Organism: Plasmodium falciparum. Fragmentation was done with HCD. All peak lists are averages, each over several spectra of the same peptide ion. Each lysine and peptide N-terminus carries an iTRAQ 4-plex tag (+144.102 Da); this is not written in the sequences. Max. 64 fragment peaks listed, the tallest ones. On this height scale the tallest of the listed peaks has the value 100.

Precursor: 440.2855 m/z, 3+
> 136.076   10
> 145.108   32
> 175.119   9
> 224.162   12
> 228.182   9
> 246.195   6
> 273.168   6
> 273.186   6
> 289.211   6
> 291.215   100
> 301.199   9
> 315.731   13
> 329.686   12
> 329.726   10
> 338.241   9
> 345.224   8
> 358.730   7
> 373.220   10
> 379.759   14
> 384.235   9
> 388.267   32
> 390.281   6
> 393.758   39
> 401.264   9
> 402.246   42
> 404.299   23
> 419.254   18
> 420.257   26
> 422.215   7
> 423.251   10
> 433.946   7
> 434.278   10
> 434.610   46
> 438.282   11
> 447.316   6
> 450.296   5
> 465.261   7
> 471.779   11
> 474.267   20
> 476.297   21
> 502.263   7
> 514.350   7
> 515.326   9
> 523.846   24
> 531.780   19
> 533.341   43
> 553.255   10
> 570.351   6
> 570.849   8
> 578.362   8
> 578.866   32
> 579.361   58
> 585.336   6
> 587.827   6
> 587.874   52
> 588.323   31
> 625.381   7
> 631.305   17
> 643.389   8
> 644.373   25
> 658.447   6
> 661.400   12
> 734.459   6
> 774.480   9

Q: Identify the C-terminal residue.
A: K = lysine.

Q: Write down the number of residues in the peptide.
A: 7 residues in total.

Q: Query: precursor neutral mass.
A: 1317.835 Da [(m/z − 1.00728) × 3].

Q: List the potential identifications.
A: QKLQLEK (confidence 99%)

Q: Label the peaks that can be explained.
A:
- 291.215: y1+
- 420.257: y2+
- 533.341: y3+
- 661.400: y4+
- 774.480: y5+
- 523.846: y6++
- 273.168: b1+
- 273.186: b2++
- 658.447: b3+
- 329.726: b3++
- 393.758: b4++
- 450.296: b5++
- 402.246: y2-H2O+
- 515.326: y3-H2O+
- 643.389: y4-H2O+
- 644.373: y4-NH3+
- 434.278: precursor-H2O+++
- 434.610: precursor-NH3+++
- 514.350: int(KLQ)
- 145.108: cleaved tag